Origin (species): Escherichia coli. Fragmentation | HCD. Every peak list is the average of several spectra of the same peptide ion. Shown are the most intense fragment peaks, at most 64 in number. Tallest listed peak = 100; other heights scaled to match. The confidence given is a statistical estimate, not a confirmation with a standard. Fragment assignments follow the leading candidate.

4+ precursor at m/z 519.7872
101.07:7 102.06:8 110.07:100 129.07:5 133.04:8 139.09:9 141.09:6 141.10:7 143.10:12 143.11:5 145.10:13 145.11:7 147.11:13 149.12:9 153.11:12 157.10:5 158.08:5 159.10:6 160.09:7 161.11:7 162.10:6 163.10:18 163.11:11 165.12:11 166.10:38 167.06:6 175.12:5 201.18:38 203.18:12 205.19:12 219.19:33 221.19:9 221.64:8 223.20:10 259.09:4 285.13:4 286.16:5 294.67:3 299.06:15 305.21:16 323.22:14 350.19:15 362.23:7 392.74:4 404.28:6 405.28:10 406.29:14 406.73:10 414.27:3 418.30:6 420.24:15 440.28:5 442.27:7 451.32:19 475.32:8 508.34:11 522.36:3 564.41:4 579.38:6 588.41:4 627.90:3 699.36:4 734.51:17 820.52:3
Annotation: 451.32 [y1] | 508.34 [y2] | 579.38 [y3] | 442.27 [b1] | 221.64 [b1^2+] | 286.16 [b2^2+] | 350.19 [b3^2+] | 406.73 [b4^2+] | 414.27 [a1] | 101.07 [immonium Q] | 102.06 [immonium E] | 110.07 [immonium H] | 133.04 [immonium C(cam)] | 305.21 [intact tag]
Top candidate: [+304.2054]-HEQIIFHC[+57.0215]QAGK[+304.2054]
Conf.: 99%
Theoretical neutral mass: 2075.1196 Da
Matched intensity: 31%
Backbone bonds with an ion: 7 of 11
From protein: Thiosulfate sulfurtransferase YgaP (ygaP, P55734)
Residues the ladder does not order: I5-Q9